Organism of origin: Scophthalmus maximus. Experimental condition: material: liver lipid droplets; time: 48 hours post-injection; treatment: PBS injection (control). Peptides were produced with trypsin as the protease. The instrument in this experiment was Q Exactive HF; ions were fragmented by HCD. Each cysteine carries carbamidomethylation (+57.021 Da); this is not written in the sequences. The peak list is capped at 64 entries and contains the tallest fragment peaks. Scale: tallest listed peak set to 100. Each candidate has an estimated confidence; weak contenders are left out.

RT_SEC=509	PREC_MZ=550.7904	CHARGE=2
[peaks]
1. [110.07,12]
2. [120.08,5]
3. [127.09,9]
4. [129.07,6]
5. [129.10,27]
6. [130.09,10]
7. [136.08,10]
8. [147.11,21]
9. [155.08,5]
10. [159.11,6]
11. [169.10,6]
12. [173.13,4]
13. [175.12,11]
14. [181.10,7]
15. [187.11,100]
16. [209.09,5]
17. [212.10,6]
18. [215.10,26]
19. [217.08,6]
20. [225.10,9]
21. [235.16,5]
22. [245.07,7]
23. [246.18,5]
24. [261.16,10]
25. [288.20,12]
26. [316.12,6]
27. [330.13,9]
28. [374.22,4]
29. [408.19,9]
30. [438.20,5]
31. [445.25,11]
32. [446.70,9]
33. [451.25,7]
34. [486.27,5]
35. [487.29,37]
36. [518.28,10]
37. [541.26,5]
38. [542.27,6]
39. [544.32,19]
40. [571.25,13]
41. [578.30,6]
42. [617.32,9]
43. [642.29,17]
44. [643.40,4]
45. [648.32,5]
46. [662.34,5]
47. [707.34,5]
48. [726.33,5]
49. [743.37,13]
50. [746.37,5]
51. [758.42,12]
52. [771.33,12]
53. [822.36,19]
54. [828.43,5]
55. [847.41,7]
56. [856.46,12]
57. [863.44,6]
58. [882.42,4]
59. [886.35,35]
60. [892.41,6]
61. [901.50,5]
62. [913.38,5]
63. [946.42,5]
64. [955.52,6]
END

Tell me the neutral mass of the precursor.
Evaluating 2 × (m/z − 1.00728) gives 1099.566 Da.

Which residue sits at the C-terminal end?
Arginine, symbol R.

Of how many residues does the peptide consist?
It has 10 residues.

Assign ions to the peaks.
187.11 [a2]; 215.10 [b2]; 544.32 [y5]; 758.42 [y7]; 445.25 [y4]; 175.12 [y1]; 374.22 [y3]; 643.40 [y6]

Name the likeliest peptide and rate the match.
- VDQDVVAAQR - 99%
Probable co-eluting peptide: DVDEAYM[Oxidation]NK (2+, m/z 550.73): 147.11 [y1]; 261.16 [y2]; 330.13 [b3]; 408.19 [y3]; 571.25 [y4]; 642.29 [y5]; 771.33 [y6]